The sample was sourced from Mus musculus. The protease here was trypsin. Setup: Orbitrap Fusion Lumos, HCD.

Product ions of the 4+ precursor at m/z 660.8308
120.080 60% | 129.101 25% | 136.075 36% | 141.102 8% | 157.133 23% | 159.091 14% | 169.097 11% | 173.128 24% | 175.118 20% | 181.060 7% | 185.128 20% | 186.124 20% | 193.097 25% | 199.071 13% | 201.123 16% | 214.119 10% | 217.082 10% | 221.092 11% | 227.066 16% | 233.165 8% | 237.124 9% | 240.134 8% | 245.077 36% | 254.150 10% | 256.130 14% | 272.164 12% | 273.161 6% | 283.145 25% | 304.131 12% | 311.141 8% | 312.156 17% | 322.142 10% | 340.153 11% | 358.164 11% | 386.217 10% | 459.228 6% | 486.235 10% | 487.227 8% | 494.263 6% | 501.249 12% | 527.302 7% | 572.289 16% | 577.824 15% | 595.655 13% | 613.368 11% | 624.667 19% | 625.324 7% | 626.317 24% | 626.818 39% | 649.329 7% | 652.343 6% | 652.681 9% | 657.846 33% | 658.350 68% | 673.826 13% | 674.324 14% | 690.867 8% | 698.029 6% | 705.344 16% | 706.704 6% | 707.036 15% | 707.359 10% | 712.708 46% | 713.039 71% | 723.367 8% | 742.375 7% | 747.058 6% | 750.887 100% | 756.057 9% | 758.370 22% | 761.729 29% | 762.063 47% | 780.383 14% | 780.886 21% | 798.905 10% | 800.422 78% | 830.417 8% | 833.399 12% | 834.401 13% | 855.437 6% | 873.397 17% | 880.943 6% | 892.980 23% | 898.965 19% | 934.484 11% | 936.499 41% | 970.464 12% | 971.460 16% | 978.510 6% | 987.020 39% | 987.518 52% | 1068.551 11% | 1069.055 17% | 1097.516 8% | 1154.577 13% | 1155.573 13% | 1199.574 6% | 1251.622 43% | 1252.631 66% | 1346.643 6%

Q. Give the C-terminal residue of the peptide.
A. Arginine, symbol R.

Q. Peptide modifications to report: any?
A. Yes, the peptide bears carbamidomethylation on K8 and carbamidomethylation on C11.

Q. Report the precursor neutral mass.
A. 2639.294 Da. Working: subtract the proton mass 1.00728 from the m/z, then multiply by 4.

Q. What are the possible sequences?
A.
1) EDIFYTSK(cam)VWC(cam)TFHRPELVR (confidence 0.90)

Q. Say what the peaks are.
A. [(120.080, "imm(F)"), (136.075, "imm(Y)"), (159.091, "imm(W)"), (175.118, "y(1)"), (217.082, "a(2)"), (227.066, "b(2)-H2O"), (245.077, "b(2)"), (283.145, "internal-FY-CO"), (311.141, "internal-FY"), (340.153, "b(3)-H2O"), (358.164, "b(3)"), (487.227, "b(4)-H2O"), (527.302, "y(8)^2+"), (577.824, "y(9)^2+"), (595.655, "y(13)^3+"), (613.368, "y(5)"), (624.667, "y(14)^3+"), (649.329, "y(10)-NH3^2+"), (657.846, "y(10)^2+"), (658.350, "y(15)^3+"), (712.708, "y(16)^3+"), (713.039, "y(16)^3+ 13C"), (742.375, "y(11)-NH3^2+"), (750.887, "y(11)^2+"), (761.729, "y(17)^3+"), (762.063, "y(17)^3+ 13C"), (800.422, "y(12)^2+"), (892.980, "y(13)^2+"), (936.499, "y(14)^2+"), (978.510, "y(15)-NH3^2+"), (987.020, "y(15)^2+"), (987.518, "y(15)^2+ 13C"), (1068.551, "y(16)^2+"), (1069.055, "y(16)^2+ 13C")]